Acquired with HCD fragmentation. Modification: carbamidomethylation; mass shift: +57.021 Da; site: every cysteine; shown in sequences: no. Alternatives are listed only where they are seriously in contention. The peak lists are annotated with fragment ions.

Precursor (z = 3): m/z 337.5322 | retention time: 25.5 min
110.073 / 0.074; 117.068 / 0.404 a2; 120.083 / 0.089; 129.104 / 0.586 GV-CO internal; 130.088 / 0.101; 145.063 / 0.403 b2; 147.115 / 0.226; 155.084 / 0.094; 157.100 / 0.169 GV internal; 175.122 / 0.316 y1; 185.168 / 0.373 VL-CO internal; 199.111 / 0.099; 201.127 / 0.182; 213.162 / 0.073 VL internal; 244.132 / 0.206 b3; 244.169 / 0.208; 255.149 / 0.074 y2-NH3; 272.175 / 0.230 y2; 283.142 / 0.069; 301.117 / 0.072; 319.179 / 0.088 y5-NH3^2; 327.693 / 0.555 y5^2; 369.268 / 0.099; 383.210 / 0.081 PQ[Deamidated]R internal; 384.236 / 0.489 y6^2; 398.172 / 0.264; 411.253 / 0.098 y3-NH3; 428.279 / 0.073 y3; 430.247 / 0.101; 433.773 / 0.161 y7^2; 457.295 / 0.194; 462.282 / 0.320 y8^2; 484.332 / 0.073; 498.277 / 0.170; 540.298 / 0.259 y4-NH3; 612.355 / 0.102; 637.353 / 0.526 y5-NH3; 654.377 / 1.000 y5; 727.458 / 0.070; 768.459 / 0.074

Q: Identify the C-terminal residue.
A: Residue: arginine (R).

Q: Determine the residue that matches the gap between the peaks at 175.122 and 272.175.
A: The gap equals 97.053 and corresponds to proline (P), which has a residue mass of 97.053.

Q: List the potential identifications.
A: SGVLPQ[Deamidated]RPR
How sure: 0.99

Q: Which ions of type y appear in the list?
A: y1, y2, y3, y5, y6, y7 and y8.